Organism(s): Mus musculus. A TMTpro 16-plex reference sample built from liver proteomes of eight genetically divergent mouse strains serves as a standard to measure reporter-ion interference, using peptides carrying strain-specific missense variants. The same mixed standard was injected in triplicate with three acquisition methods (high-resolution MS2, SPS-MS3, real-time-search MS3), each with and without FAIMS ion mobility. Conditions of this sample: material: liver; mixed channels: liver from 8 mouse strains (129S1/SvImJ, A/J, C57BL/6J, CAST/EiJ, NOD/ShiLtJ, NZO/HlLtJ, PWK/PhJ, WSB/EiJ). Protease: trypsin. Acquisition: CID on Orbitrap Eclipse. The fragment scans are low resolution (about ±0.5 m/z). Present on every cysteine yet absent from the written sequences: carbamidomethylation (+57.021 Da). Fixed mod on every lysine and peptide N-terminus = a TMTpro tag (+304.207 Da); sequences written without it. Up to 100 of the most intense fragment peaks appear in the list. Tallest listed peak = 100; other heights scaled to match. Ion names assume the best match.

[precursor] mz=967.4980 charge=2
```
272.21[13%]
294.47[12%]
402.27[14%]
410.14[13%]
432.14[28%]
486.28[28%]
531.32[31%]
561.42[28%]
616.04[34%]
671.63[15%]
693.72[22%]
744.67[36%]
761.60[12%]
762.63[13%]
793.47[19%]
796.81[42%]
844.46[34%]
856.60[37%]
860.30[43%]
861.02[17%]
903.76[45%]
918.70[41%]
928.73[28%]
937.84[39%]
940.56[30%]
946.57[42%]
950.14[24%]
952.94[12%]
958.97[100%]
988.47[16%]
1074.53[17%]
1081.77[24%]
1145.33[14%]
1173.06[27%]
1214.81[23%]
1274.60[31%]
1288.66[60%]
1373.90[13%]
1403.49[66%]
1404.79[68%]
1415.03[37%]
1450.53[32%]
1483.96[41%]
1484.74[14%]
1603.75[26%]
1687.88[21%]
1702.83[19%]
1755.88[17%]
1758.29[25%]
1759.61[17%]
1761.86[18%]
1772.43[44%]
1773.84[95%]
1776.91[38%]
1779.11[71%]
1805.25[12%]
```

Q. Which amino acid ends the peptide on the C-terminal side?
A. R, arginine.

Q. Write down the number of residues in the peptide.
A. 13 residues in total.

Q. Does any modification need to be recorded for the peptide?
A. The answer is no.

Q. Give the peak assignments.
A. y(3) (402.27); y(4) (531.32); y(6) (761.60); y(7) (860.30); y(8) (988.47); y(11) (1373.90); b(2) (561.42); b(5) (946.57); b(6) (1074.53); b(8) (1274.60); b(9) (1403.49); b(12) (1759.61); precursor-H2O^2 (958.97)

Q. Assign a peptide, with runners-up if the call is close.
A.
1) QQQEQQVTEENLR, 99%

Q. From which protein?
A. Plasmalemma vesicle-associated protein (Plvap, Q91VC4), residues 206 to 218.

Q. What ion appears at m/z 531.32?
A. At m/z 531.32: y(4), corresponding to the last 4 residues (ENLR), charge 1+.